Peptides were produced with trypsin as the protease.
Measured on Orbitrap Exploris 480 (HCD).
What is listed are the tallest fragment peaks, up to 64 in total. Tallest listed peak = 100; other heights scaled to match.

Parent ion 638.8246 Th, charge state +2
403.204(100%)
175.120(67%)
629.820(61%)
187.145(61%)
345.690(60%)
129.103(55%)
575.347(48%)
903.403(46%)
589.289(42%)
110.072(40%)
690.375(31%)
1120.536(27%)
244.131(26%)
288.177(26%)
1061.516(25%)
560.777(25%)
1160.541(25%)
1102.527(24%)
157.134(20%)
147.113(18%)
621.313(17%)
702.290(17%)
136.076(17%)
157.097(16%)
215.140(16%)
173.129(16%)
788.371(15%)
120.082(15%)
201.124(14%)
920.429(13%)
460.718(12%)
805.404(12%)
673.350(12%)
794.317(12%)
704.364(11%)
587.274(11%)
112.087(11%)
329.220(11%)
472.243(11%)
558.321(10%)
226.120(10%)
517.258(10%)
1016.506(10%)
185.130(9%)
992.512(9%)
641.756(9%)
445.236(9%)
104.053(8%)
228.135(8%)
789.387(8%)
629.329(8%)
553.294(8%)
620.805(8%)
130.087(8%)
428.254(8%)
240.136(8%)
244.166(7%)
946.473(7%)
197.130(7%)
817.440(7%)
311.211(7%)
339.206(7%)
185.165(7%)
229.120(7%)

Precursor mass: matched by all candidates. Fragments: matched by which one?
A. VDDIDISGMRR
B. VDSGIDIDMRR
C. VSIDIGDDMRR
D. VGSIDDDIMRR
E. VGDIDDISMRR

D, sequence VGSIDDDIMRR. Matched b and y ion counts: 3 for A, 9 for B, 3 for C, 18 for D and 6 for E.

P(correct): 99%
Assigned peaks:
403.204,y6++
175.120,y1
629.820,p-H2O++
345.690,y5++
129.103,a2
575.347,y4
903.403,y7-NH3
589.289,y10++
690.375,y5
1120.536,y9
244.131,b3
560.777,y9++
1160.541,y10-NH3
1102.527,b10
702.290,b7
157.097,b2
173.129,int(SI-CO)
788.371,y6-NH3
201.124,int(SI)
920.429,y7
460.718,y7++
805.404,y6
673.350,y5-NH3
587.274,b6
112.087,immonium R-NH3
472.243,b5
558.321,y4-NH3
226.120,b3-H2O
517.258,y8++
445.236,y3-NH3
104.053,immonium M
339.206,b4-H2O
229.120,int(ID)